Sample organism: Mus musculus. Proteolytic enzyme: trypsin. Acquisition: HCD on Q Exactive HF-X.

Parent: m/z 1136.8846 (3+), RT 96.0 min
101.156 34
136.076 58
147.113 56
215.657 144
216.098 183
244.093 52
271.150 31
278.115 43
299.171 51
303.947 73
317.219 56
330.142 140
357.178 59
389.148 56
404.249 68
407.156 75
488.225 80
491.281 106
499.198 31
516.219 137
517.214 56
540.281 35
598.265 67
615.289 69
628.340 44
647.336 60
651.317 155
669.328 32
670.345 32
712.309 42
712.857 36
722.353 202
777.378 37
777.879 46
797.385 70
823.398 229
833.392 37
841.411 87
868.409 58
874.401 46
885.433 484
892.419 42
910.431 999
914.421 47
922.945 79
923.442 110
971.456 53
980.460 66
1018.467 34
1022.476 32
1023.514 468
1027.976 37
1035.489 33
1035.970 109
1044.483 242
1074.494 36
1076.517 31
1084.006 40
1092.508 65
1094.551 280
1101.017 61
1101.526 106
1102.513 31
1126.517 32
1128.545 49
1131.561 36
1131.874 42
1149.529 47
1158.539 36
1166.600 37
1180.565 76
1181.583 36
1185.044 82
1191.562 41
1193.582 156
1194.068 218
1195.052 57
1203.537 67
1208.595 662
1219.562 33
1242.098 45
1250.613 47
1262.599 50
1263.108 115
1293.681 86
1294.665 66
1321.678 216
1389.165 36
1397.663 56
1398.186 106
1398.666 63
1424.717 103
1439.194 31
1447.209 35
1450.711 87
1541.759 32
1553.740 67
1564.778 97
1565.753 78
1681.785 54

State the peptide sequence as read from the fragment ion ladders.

At charge 3+, a precursor m/z of 1136.8846 gives a neutral mass of 3407.632 Da.

y ladder from the C-terminus, baseline water + proton = 19.018:
y1 147.113: +128.095 = K
y3 317.219: +170.106 = a gap that may be A + V, or G + L/I (this step gives no order)
y4 404.249: +87.030 = S
y5 491.281: +87.032 = S
y6 651.317: +160.036 = C(+57.02)
y7 722.353: +71.036 = A
y8 823.398: +101.045 = T
y9 910.431: +87.033 = S
y10 1023.514: +113.083 = L/I
y11 1094.551: +71.037 = A
y12 1208.595: +114.044 = N
y13 1321.678: +113.083 = L/I
y14 1450.711: +129.033 = E
Going from the last y ion to the whole peptide (MH+): 1957.93 = residues left unassigned

b series, read from the N-terminus, starting from a proton (1.007):
b2 216.098: +215.091 = a gap that may be N + T, or Q + S (this step gives no order)
b3 330.142: +114.044 = N
b4 516.219: +186.077 = W
b5 615.289: +99.070 = V
b7 885.433: +270.144 = a gap that may be N + R (this step gives no order)
b 1293.681: +408.248 = residues left unassigned
b 1424.717: +131.036 = M
b 1553.740: +129.023 = E
b 1681.785: +128.045 = Q

Joining the ladders at b 1681.785 and y 1450.711: 277.15 = residues left unassigned

Result: {215.091}NWV{270.144}{408.248}MEQ{277.15}ELNALSTAC[Carbamidomethyl]SS{170.106}K, incomplete where a mass is shown. L stands for leucine or isoleucine, which have the same mass.

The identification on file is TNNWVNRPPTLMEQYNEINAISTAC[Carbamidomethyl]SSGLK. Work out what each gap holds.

215.091 Da is TN, whose residues add up to 215.091.
270.144 Da is NR, whose residues add up to 270.144.
408.248 Da is PPTL, whose residues add up to 408.237.
277.15 Da is YN, whose residues add up to 277.106.
170.106 Da is GL, whose residues add up to 170.106.
The peptide's calculated mass is 3407.624 Da.

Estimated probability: 0.99
Peaks accounted for:
ion	m/z
imm Y	136.076
y1	147.113
b2	216.098
NE internal	244.093
NR internal	271.150
YN internal	278.115
INA internal	299.171
y3	317.219
b3	330.142
NEI internal	357.178
MEQ internal	389.148
y4	404.249
YNE internal	407.156
a4	488.225
y5	491.281
b4-NH3	499.198
b4	516.219
b9++	540.281
b5-NH3	598.265
b5	615.289
b11++	647.336
y6	651.317
PPTLME internal	669.328
b6-NH3	712.309
b12++	712.857
y7	722.353
b13++	777.378
b13++ M+1	777.879
y8	823.398
b14++	841.411
b7-NH3	868.409
b7	885.433
y9-H2O	892.419
y9	910.431
b15-NH3++	914.421
b15++	922.945
b15++ M+1	923.442
b16-NH3++	971.456
y10	1023.514
b17-H2O++	1035.489
b17-NH3++	1035.970
b17++	1044.483
b18-NH3++	1092.508
y11	1094.551
b18++	1101.017
b18++ M+1	1101.526
b19-NH3++	1149.529
b10	1180.565
b20-NH3++	1185.044
y12-NH3	1191.562
b20++	1193.582
y12	1208.595
y23++	1262.599
y23++ M+1	1263.108
b11	1293.681
y13	1321.678
y25-NH3++	1389.165
y25++	1397.663
b12	1424.717
y26++	1447.209
y14	1450.711
b13	1553.740
y15	1564.778
b14	1681.785